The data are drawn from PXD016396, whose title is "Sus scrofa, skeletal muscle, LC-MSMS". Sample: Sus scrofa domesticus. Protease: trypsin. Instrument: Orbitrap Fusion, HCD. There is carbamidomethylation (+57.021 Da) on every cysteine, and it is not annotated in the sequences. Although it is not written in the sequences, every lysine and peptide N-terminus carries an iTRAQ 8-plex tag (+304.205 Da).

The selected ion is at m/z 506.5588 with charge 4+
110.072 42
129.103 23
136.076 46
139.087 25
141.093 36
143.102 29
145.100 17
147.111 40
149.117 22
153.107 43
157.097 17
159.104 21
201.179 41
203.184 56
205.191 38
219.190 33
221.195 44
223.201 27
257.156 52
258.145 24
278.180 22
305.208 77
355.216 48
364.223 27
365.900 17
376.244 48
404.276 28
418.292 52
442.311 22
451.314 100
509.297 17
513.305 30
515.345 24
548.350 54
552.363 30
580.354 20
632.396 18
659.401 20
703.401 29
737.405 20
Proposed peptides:
- PLSGTPAPN(deam)KK (prob. 95%)
PTMs: deamidation on N9
Elemental formula: C70[13C]21H155N22[15N]3O25
Calculated monoisotopic mass: 2022.2242 Da
Precursor mass error: -8.9 ppm
Explained intensity: 19%
Protein: Myozenin-1 (MYOZ1, Q4PS85)
Location: 2-12
Taxon: Sus scrofa
Measured neutral mass: 2022.206 Da
What each peak is: y1 at 451.31, y4^2 at 548.35, b2 at 515.35, y2^2 at 442.31, b4 at 659.40, y6^2 at 632.40, y4^3 at 365.90